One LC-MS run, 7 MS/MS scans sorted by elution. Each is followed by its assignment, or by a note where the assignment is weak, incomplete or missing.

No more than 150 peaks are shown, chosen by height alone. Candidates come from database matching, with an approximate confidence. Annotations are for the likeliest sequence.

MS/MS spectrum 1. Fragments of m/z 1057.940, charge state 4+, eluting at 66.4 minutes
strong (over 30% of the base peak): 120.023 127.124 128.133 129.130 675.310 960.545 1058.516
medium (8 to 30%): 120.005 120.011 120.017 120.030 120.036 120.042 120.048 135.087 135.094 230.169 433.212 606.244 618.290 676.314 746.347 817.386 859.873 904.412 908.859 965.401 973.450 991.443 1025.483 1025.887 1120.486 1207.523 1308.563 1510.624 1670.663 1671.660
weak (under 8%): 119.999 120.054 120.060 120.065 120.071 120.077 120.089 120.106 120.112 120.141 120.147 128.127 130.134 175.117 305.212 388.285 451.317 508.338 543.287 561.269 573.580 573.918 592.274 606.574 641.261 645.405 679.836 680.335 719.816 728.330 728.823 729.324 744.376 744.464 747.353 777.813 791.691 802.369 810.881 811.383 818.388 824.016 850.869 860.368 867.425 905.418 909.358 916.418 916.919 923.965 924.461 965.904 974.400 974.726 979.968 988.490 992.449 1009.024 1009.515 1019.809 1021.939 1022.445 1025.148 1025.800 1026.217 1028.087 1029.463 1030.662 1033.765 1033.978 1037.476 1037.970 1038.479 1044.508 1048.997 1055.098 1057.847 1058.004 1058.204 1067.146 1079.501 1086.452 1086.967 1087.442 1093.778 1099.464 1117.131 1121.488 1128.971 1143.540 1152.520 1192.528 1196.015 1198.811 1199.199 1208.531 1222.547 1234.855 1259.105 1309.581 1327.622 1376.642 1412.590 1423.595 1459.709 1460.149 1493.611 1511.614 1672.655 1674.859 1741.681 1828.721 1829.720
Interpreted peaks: reporter = 127.124, reporter = 128.127, reporter = 128.133, reporter = 129.130, reporter = 130.134, y1 = 175.117, whole tag = 305.212, y4 = 433.212, y5 = 561.269, b8-H3PO4++ = 592.274, b13+++ = 606.244, b13+++ iso1 = 606.574, y6 = 618.290, b8++ = 641.261, y7 = 675.310, y7 iso1 = 676.314, y8-H2O = 728.330, b11-H3PO4++ = 728.823, b11-H3PO4++ iso1 = 729.324, y8 = 746.347, y8 iso1 = 747.353, b11++ = 777.813, y9 = 817.386, y9 iso1 = 818.388, b13-H3PO4++ = 859.873, b13-H3PO4++ iso1 = 860.368, y10 = 904.412, y10 iso1 = 905.418, b13++ = 908.859, b13++ iso1 = 909.358, b14-H3PO4++ = 916.418, b14-H3PO4++ iso1 = 916.919, b5-H2O = 924.461, b14++ = 965.401, b14++ iso1 = 965.904, b23+++ = 974.400, b23+++ iso1 = 974.726, y11 = 991.443, y11 iso1 = 992.449, b15++ = 1021.939, b15++ iso1 = 1022.445, b16-H3PO4++ = 1037.476, b16-H3PO4++ iso1 = 1037.970, b16-H3PO4++ iso2 = 1038.479, b16++ = 1086.452, y12 = 1120.486, y12 iso1 = 1121.488, y13 = 1207.523, y13 iso1 = 1208.531, y14 = 1308.563, y15 = 1423.595, y16-NH3 = 1493.611, y16 = 1510.624, y17 = 1670.663, y17 iso1 = 1671.660, y17 iso2 = 1672.655, y18 = 1741.681, y19 = 1828.721, y19 iso1 = 1829.720
Ranked matches:
* (tmtpro)-ASS(ph)RRGS(ph)DASDFDLLETQSAC(cam)SDTSESSAAGGQGNSR (confidence 35%)
* (tmtpro)-AS(ph)S(ph)RRGSDASDFDLLETQSAC(cam)SDTSESSAAGGQGNSR (confidence 35%)
* (tmtpro)-AS(ph)SRRGS(ph)DASDFDLLETQSAC(cam)SDTSESSAAGGQGNSR (confidence 30%)
The peaks do not settle the modification site.
Protein match: Microtubule-actin cross-linking factor 1, isoforms 6/7 (MACF1, O94854)
Neutral mass: 4227.731 Da

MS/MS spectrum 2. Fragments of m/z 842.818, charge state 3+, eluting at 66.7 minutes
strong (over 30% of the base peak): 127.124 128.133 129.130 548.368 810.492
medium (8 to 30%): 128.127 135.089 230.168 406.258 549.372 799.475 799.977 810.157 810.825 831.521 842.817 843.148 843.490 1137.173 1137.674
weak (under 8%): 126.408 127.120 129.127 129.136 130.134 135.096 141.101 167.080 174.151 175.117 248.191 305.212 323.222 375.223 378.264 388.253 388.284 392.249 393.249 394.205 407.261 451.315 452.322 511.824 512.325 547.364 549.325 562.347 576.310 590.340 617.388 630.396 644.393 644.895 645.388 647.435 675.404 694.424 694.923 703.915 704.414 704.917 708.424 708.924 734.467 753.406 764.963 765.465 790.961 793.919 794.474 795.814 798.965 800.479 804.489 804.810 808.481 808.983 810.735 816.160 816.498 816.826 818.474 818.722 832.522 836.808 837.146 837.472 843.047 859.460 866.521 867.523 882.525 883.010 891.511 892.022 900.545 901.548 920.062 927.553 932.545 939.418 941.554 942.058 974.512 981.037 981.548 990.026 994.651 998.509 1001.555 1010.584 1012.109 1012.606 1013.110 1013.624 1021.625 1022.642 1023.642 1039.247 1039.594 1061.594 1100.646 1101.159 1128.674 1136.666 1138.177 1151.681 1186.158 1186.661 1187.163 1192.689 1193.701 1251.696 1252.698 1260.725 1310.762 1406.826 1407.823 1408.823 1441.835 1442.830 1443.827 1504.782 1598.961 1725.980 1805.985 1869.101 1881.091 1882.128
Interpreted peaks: reporter = 127.120, reporter = 127.124, reporter = 128.127, reporter = 128.133, reporter = 129.127, reporter = 129.130, reporter = 129.136, reporter = 130.134, whole tag = 305.212, a1 = 378.264, int PPAQ = 394.205, b1 = 406.258, b1 iso1 = 407.261, y1 = 451.315, y1 iso1 = 452.322, b4++ = 511.824, b4++ iso1 = 512.325, y2 = 548.368, y2 iso1 = 549.372, a3 = 562.347, b3 = 590.340, int PSK(tmtpro) = 617.388, b7++ = 644.393, b7++ iso1 = 644.895, y3 = 647.435, y11-H3PO4++ = 703.915, y11-H3PO4++ iso1 = 704.414, y11-H3PO4++ iso2 = 704.917, b8++ = 708.424, b8++ iso1 = 708.924, y4 = 734.467, b9++ = 764.963, b9++ iso1 = 765.465, b10-H3PO4++ = 799.475, b10-H3PO4++ iso1 = 799.977, b10-H3PO4++ iso2 = 800.479, parent-H3PO4+++ = 810.157, parent-H3PO4+++ iso1 = 810.492, parent-H3PO4+++ iso2 = 810.825, y5 = 831.521, y5 iso1 = 832.522, parent-H2O+++ = 836.808, parent-NH3+++ = 837.146, parent+++ = 842.817, parent+++ iso1 = 843.148, parent+++ iso2 = 843.490, int PSK(tmtpro)PPA = 882.525, b12-H3PO4++ = 891.511, y6-H3PO4 = 900.545, y6-H3PO4 iso1 = 901.548, y12-H3PO4++ = 920.062, b13-H2O++ = 981.037, a4 = 994.651, y6 = 998.509, y14-H3PO4++ = 1012.109, y7-H3PO4 = 1013.624, b4 = 1022.642, b4 iso1 = 1023.642, y11-H3PO4 = 1406.826, y11-H3PO4 iso1 = 1407.823, y11-H3PO4 iso2 = 1408.823, b13-H3PO4 = 1881.091
Ranked matches:
* (tmtpro)-TPSK(tmtpro)PPAQLS(ph)PSVPK(tmtpro) (confidence 99%)
Elemental formula: C93[13C]21H192N21[15N]6O33P
Monoisotopic mass: 2525.4440 Da
Protein match: DNA repair protein XRCC1 (XRCC1, P18887)
Neutral mass: 2525.432 Da
Order taken from the database: P2-S3, P5-A7

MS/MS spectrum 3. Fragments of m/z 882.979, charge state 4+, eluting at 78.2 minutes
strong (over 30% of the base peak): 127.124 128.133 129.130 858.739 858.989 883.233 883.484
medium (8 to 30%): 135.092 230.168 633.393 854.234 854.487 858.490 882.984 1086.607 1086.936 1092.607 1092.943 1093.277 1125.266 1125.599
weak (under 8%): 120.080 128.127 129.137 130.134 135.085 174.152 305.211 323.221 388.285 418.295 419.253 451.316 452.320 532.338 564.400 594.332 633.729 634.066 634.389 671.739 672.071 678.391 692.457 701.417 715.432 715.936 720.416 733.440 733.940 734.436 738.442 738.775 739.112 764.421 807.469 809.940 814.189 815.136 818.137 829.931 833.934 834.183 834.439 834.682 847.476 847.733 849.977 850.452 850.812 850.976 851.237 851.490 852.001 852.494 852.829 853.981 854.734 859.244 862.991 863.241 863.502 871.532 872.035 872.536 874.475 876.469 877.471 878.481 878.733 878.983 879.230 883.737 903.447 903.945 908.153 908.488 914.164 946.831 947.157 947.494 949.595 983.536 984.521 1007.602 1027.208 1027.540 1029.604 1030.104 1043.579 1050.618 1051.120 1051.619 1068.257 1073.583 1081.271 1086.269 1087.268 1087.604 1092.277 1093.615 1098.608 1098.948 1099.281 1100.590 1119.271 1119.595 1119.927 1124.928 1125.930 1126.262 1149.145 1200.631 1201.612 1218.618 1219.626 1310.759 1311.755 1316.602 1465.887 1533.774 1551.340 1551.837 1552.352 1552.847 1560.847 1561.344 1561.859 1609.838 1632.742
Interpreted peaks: reporter = 127.124, reporter = 128.127, reporter = 128.133, reporter = 129.130, reporter = 129.137, reporter = 130.134, whole tag = 305.211, b1 = 419.253, y1 = 451.316, y1 iso1 = 452.320, b2 = 532.338, y2 = 564.400, b3 = 633.393, y9+++ = 671.739, y9+++ iso1 = 672.071, y3 = 692.457, b4 = 720.416, y7++ = 733.440, y7++ iso1 = 733.940, y7++ iso2 = 734.436, y11+++ = 738.442, y11+++ iso1 = 738.775, y11+++ iso2 = 739.112, y14+++ = 852.494, y14+++ iso1 = 852.829, parent-H3PO4++++ = 858.490, parent-H3PO4++++ iso1 = 858.739, parent-H3PO4++++ iso2 = 858.989, parent-H3PO4++++ iso3 = 859.244, b6-H3PO4 = 876.469, b6-H3PO4 iso1 = 877.471, parent-H2O++++ = 878.481, parent-NH3++++ = 878.733, parent-NH3++++ iso1 = 878.983, parent-NH3++++ iso2 = 879.230, parent++++ = 882.984, parent++++ iso1 = 883.233, parent++++ iso2 = 883.484, parent++++ iso3 = 883.737, b16+++ = 908.153, b16+++ iso1 = 908.488, y8++ = 949.595, b13-H3PO4++ = 983.536, y10++ = 1050.618, y10++ iso1 = 1051.120, y10++ iso2 = 1051.619, b9-H3PO4 = 1218.618, b9-H3PO4 iso1 = 1219.626, b9 = 1316.602, y7 = 1465.887, b12-H3PO4 = 1533.774
Ranked matches:
* (tmtpro)-NLTSSS(ph)LNDISDK(tmtpro)PEK(tmtpro)DQLK(tmtpro) (confidence 50%)
* (tmtpro)-NLTSS(ph)SLNDISDK(tmtpro)PEK(tmtpro)DQLK(tmtpro) (confidence 45%)
The peaks do not settle the modification site.
Neutral mass: 3527.887 Da

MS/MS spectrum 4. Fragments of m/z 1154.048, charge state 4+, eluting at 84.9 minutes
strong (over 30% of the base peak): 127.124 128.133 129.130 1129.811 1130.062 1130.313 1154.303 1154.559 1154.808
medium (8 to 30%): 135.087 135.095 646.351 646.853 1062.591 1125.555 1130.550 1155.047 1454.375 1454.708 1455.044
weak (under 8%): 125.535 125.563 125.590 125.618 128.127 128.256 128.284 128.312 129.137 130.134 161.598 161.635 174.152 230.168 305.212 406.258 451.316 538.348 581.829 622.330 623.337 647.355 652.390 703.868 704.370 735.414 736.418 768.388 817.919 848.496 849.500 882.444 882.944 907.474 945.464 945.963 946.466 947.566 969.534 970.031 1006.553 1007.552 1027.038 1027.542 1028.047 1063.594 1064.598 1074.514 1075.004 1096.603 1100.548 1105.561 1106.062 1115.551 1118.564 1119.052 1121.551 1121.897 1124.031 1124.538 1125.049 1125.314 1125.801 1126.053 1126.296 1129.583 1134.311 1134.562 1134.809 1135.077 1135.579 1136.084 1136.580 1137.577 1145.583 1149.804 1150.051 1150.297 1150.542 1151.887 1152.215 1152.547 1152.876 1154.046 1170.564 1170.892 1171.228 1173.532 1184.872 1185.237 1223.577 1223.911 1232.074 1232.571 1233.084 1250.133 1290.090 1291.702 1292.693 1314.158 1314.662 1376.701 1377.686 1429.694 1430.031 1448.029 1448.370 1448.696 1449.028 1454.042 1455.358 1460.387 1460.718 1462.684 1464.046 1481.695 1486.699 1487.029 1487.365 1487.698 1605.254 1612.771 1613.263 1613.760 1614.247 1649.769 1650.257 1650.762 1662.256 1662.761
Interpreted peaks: reporter = 127.124, reporter = 128.127, reporter = 128.133, reporter = 129.130, reporter = 129.137, reporter = 130.134, whole tag = 305.212, b1 = 406.258, y1 = 451.316, y2 = 538.348, y7++ = 581.829, b3 = 622.330, b3 iso1 = 623.337, y8++ = 646.351, y8++ iso1 = 646.853, y8++ iso2 = 647.355, y3 = 652.390, y9++ = 703.868, y9++ iso1 = 704.370, b4 = 735.414, b4 iso1 = 736.418, y10++ = 768.388, y11++ = 817.919, b5 = 848.496, b5 iso1 = 849.500, y12++ = 882.444, y12++ iso1 = 882.944, y14-H3PO4++ = 945.464, y14-H3PO4++ iso1 = 945.963, y14-H3PO4++ iso2 = 946.466, b6 = 947.566, b12++ = 969.534, b12++ iso1 = 970.031, y6 = 1006.553, y6 iso1 = 1007.552, b13++ = 1027.038, b13++ iso1 = 1027.542, b13++ iso2 = 1028.047, b7 = 1062.591, b7 iso1 = 1063.594, b7 iso2 = 1064.598, y16-H3PO4++ = 1074.514, y17-H3PO4++ = 1124.031, y17-H3PO4++ iso1 = 1124.538, y17-H3PO4++ iso2 = 1125.049, parent-NH3++++ = 1149.804, parent-NH3++++ iso1 = 1150.051, parent-NH3++++ iso2 = 1150.297, parent-NH3++++ iso3 = 1150.542, parent++++ = 1154.046, y19-H3PO4++ = 1232.074, y19-H3PO4++ iso1 = 1232.571, y8 = 1291.702, b10 = 1376.701, b24-H3PO4++ = 1612.771, b24-H3PO4++ iso1 = 1613.263, b24-H3PO4++ iso2 = 1613.760
Ranked matches:
* (tmtpro)-TSELIVDGQEEK(tmtpro)DTDVEEGS(ph)EVEDERPAWNSK(tmtpro) (confidence 98%)
Elemental formula: C174[13C]21H310N43[15N]6O76P
Monoisotopic mass: 4612.2163 Da
Protein match: Sodium-dependent neutral amino acid transporter B(0)AT2 (SLC6A15, Q9H2J7)
Neutral mass: 4612.163 Da
Order taken from the database: S2-E3, G8-E10, E11-K12, T14-S20, P27-W29

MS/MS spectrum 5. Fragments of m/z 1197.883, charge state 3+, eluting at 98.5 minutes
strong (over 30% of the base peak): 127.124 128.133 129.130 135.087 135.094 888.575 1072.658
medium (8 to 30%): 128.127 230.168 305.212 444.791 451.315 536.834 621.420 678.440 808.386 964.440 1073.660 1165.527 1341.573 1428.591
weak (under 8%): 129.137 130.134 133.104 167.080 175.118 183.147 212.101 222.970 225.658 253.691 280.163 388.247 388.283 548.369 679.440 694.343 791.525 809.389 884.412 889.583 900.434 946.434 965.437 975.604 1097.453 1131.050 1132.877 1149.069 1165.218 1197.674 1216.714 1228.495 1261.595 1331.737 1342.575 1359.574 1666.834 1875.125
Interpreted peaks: reporter = 127.124, reporter = 128.127, reporter = 128.133, reporter = 129.130, reporter = 129.137, reporter = 130.134, int PN = 212.101, whole tag = 305.212, y6++ = 444.791, y1 = 451.315, y8++ = 536.834, y3 = 621.420, y4 = 678.440, y4 iso1 = 679.440, b3 = 694.343, y5 = 791.525, b4 = 808.386, b4 iso1 = 809.389, y6 = 888.575, y6 iso1 = 889.583, b6-H3PO4 = 964.440, b6-H3PO4 iso1 = 965.437, y7 = 975.604, y8 = 1072.658, y8 iso1 = 1073.660, parent-H3PO4+++ = 1165.218, y10 = 1216.714, b8-H2O = 1228.495, b9-H3PO4 = 1261.595, y11 = 1331.737, b9-H2O = 1341.573, b9-H2O iso1 = 1342.575, b9 = 1359.574, b10-H3PO4 = 1428.591
Ranked matches:
* (tmtpro)-M(ox)QNNSS(ph)PSIS(ph)PNTSFTSDGSPSPLGGIK(tmtpro) (confidence 45%)
* (tmtpro)-M(ox)QNNS(ph)SPSIS(ph)PNTSFTSDGSPSPLGGIK(tmtpro) (confidence 15%)
* (tmtpro)-M(ox)QNNSS(ph)PS(ph)ISPNTSFTSDGSPSPLGGIK(tmtpro) (confidence 10%)
* (tmtpro)-M(ox)QNNSS(ph)PSISPNTS(ph)FTSDGSPSPLGGIK(tmtpro) (confidence 5%)
* anything else (confidence 25%)
The peaks do not settle the modification site.
Neutral mass: 3590.627 Da

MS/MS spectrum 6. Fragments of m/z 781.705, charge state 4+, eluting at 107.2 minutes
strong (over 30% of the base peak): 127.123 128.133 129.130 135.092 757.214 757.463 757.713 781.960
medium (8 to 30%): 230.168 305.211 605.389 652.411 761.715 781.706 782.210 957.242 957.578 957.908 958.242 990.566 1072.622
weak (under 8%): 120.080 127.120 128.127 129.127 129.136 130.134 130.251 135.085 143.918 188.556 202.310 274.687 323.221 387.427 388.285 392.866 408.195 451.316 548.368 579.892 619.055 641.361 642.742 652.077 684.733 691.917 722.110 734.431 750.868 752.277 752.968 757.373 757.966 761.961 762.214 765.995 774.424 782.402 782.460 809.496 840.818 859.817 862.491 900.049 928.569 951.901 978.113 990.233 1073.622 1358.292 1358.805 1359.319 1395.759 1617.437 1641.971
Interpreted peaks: imm. F = 120.080, reporter = 127.120, reporter = 127.123, reporter = 128.127, reporter = 128.133, reporter = 129.127, reporter = 129.130, reporter = 129.136, reporter = 130.134, y2++ = 274.687, whole tag = 305.211, y1 = 451.316, y2 = 548.368, y3 = 605.389, b9+++ = 684.733, y4 = 734.431, parent-H3PO4++++ = 757.214, parent-H3PO4++++ iso1 = 757.463, parent-H3PO4++++ iso2 = 757.713, parent-H3PO4++++ iso3 = 757.966, parent++++ = 781.706, parent++++ iso1 = 781.960, parent++++ iso2 = 782.210, parent++++ iso3 = 782.460, y5 = 862.491, y7 = 1072.622, y7 iso1 = 1073.622
Ranked matches:
* (tmtpro)-NLS(ph)FEIK(tmtpro)K(tmtpro)VPLQEGPK(tmtpro) (confidence 90%)
Elemental formula: C116[13C]28H240N25[15N]8O39P
Monoisotopic mass: 3122.8251 Da
Protein match: Tyrosine-protein phosphatase non-receptor type 12 (PTPN12, Q05209)
Neutral mass: 3122.791 Da
Order taken from the database: N1-V9, P10-L11

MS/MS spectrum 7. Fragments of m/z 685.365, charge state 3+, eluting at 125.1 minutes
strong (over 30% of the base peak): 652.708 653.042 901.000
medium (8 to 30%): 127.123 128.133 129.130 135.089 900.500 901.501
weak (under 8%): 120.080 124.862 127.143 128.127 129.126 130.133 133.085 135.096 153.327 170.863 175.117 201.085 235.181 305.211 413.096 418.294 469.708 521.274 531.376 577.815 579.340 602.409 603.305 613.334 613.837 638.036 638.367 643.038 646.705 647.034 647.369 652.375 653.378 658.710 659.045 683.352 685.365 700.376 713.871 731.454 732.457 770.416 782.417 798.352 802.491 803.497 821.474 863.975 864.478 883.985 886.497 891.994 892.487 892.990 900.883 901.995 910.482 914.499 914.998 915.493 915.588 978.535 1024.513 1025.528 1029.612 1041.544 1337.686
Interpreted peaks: reporter = 127.123, reporter = 128.127, reporter = 128.133, reporter = 129.126, reporter = 129.130, reporter = 130.133, y1 = 175.117, int AE = 201.085, whole tag = 305.211, b1 = 418.294, y9-H3PO4++ = 521.274, b2 = 531.376, y10-H3PO4++ = 577.815, b3 = 602.409, y11-H3PO4++ = 613.334, y11-H3PO4++ iso1 = 613.837, parent-H3PO4+++ = 652.708, parent-H3PO4+++ iso1 = 653.042, parent-H3PO4+++ iso2 = 653.378, parent+++ = 685.365, y6-H3PO4 = 700.376, b4 = 731.454, b4 iso1 = 732.457, y6 = 798.352, b5 = 802.491, b5 iso1 = 803.497, b12++ = 821.474, b7 = 1029.612, y9-H3PO4 = 1041.544
Ranked matches:
* (tmtpro)-LLAEALNQVTQRAS(ph)R (confidence 90%)
* (tmtpro)-LLAEALNQVT(ph)QRASR (confidence 10%)
The peaks do not settle the modification site.
Elemental formula: C78[13C]7H150N25[15N]2O29P
Monoisotopic mass: 2053.1006 Da
Protein match: Protein kinase C delta type (PRKCD, Q05655)
Neutral mass: 2053.073 Da
Order taken from the database: L6-N7, Q8-V9, T10-R12, A13-S14

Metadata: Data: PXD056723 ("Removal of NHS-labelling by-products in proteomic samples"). Species listed for the study: Homo sapiens and Bos taurus. Sample details: strain: Expi293; material: cell line tryptic peptides; treatment: pooled quench conditions; extract: phosphopeptide enriched (Zr IMAC); pooled channels: Tris, hydroxylamine, methylamine quench. Enzyme used for proteolysis: trypsin. Measured on Orbitrap Ascend (HCD).